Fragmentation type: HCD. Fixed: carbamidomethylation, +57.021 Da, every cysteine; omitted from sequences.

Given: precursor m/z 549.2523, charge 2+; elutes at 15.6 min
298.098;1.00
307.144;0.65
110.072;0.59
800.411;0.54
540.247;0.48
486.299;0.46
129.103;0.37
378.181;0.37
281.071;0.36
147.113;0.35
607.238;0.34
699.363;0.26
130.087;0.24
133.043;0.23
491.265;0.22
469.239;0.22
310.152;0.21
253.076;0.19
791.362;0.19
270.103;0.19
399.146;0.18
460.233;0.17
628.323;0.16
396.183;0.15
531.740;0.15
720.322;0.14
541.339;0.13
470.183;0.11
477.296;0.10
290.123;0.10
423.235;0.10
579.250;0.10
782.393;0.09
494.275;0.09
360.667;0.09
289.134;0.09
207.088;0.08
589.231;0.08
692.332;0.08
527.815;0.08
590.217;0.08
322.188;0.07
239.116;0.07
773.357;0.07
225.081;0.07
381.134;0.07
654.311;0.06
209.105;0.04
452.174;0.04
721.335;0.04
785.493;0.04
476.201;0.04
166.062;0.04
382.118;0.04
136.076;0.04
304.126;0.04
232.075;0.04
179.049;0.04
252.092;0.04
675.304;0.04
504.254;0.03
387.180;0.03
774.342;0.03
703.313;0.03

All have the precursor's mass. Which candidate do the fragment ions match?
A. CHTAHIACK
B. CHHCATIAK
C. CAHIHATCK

A = CHTAHIACK. Count the b and y ions that match: 18 for A, 5 for B and 7 for C.

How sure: 0.99
Fragment annotation:
* 298.098 = b2
* 307.144 = y2
* 110.072 = H immonium
* 800.411 = y7
* 540.247 = p-H2O++
* 129.103 = y1-H2O
* 378.181 = y3
* 147.113 = y1
* 607.238 = b5
* 699.363 = y6
* 130.087 = y1-NH3
* 133.043 = a1
* 491.265 = y4
* 469.239 = y8++
* 310.152 = int(HTA)
* 791.362 = b7
* 270.103 = a2
* 399.146 = b3
* 460.233 = y8-H2O++
* 628.323 = y5
* 396.183 = b7++
* 720.322 = b6
* 470.183 = b4
* 423.235 = int(TAHI)
* 579.250 = a5
* 782.393 = y7-H2O
* 360.667 = b6++
* 289.134 = y2-H2O
* 589.231 = b5-H2O
* 692.332 = a6
* 322.188 = int(AHI)
* 239.116 = int(HT)
* 773.357 = b7-H2O
* 381.134 = b3-H2O
* 209.105 = int(AH)
* 452.174 = b4-H2O
* 476.201 = b8++
* 304.126 = b5++
* 232.075 = int(AC)
* 387.180 = b7-H2O++